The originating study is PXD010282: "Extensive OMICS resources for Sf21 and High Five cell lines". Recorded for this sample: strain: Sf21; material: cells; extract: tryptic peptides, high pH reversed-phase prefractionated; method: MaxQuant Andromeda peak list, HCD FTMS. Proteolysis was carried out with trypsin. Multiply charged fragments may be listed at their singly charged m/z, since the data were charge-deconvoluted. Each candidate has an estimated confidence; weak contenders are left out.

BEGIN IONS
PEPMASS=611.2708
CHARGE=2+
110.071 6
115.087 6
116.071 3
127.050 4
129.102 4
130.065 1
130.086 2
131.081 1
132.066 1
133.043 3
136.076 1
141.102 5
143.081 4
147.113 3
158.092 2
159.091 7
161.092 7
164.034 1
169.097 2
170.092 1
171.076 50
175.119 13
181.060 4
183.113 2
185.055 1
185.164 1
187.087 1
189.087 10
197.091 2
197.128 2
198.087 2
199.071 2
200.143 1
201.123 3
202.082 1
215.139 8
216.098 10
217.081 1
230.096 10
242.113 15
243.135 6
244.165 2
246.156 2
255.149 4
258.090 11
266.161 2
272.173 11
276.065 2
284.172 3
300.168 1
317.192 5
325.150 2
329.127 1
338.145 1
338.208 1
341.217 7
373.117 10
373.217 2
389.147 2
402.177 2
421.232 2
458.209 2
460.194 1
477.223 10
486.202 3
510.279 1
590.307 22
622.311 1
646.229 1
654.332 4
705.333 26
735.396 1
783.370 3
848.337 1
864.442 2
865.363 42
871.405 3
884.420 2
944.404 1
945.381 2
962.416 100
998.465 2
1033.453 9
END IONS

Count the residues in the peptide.
Its length is 11 residues.

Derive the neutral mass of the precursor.
(m/z − 1.00728) × 2 = 1220.527 Da.

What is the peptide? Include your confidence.
TSAPC[Carbamidomethyl]DLC[Carbamidomethyl]AAR - 0.99

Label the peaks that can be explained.
115.087 = internal AA-CO, 133.043 = immonium C(cam), 141.102 = internal AP-CO, 143.081 = internal AA, 158.092 = y1-NH3, 161.092 = a2, 169.097 = internal AP, 171.076 = b2-H2O, 175.119 = y1, 189.087 = b2, 230.096 = internal PC[Carbamidomethyl]-CO, 242.113 = b3-H2O, 246.156 = y2, 258.090 = internal PC[Carbamidomethyl], 276.065 = internal C[Carbamidomethyl]D, 300.168 = y3-NH3, 317.192 = y3, 329.127 = internal APC[Carbamidomethyl], 373.117 = internal PC[Carbamidomethyl]D, 389.147 = internal C[Carbamidomethyl]DL, 460.194 = y4-NH3, 477.223 = y4, 486.202 = internal PC[Carbamidomethyl]DL, 590.307 = y5, 646.229 = internal PC[Carbamidomethyl]DLC[Carbamidomethyl], 705.333 = y6, 848.337 = y7-NH3, 865.363 = y7, 944.404 = y8-H2O, 945.381 = y8-NH3, 962.416 = y8, 1033.453 = y9

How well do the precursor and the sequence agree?
The calculated value is m/z 611.2712, and the resulting error is -0.6 ppm.